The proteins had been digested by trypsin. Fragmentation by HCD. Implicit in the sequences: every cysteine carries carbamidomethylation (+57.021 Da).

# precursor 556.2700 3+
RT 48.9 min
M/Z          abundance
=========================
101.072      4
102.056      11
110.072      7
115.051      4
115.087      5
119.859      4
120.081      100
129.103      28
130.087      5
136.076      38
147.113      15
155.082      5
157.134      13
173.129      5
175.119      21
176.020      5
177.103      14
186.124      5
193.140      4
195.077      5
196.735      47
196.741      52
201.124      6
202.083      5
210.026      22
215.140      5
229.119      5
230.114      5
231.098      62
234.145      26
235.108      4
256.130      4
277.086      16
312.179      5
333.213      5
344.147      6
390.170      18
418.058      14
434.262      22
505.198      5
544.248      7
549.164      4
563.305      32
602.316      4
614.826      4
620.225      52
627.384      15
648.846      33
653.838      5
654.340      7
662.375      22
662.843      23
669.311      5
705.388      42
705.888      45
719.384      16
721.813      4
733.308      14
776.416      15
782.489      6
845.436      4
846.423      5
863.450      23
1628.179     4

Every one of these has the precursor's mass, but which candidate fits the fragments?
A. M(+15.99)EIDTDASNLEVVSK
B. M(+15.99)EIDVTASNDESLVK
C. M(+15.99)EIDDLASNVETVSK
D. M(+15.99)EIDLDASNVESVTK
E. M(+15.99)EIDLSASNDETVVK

(C)

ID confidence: 99%
Fragment assignments: 620.23: b5 | 563.31: y5 | 129.10: y1-H2O | 234.15: y2 | 863.45: y8 | 662.38: y6 | 434.26: y4 | 390.17: b3 | 277.09: b2 | 147.11: y1 | 776.42: y7 | 733.31: b6 | 102.06: immonium E | 344.15: int IDD | 333.21: y3 | 130.09: y1-NH3 | 505.20: b4 | 669.31: b6-CH4SO | 846.42: y8-NH3 | 845.44: y8-H2O